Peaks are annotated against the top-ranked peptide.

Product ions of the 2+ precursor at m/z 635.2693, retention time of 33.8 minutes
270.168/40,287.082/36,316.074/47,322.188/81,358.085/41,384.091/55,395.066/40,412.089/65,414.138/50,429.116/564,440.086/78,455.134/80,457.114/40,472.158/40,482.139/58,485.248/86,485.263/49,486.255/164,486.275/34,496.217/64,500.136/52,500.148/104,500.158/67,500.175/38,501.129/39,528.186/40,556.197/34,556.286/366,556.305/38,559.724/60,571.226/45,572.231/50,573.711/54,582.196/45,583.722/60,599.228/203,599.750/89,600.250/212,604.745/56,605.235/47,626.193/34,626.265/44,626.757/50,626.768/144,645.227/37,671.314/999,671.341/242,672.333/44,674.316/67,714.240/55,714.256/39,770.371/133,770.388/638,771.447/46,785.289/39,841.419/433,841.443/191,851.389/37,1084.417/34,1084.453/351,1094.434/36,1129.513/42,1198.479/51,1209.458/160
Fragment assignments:
| m/z | ion |
|---|---|
| 322.19 | y2 |
| 485.25 | y3 |
| 556.29 | y4 |
| 671.31 | y5 |
| 770.39 | y6 |
| 841.42 | y7 |
| 1084.45 | y8 |
| 1198.48 | y9 |
| 599.75 | y9^2 |
| 429.12 | b3 |
| 500.16 | b4 |
| 599.23 | b5 |
| 714.26 | b6 |
| 785.29 | b7 |
| 412.09 | b3-NH3 |
| 482.14 | b4-H2O |
| 582.20 | b5-NH3 |
| 472.16 | a4 |
| 571.23 | a5 |
| 626.27 | parent-H2O^2 |
| 626.76 | parent-NH3^2 |
| 528.19 | int. NY(+79.97)AV |
Candidates, best first: {"ANY(+79.97)AVDAYFR": "high, 99%"}
Calculated monoisotopic mass: 1268.5227 Da
Mass error: +1.1 ppm
Bonds covered: 8 of 9
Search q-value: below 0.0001
Residues whose order the peaks leave open: F9-R10

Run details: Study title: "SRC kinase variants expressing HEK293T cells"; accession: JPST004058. Organism(s): Homo sapiens. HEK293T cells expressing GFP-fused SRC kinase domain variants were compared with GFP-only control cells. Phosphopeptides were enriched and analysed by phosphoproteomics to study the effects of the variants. Sample conditions: strain: HEK293T; material: cell lysate; extract: TiO2 phosphopeptide enrichment. For digestion, trypsin was used.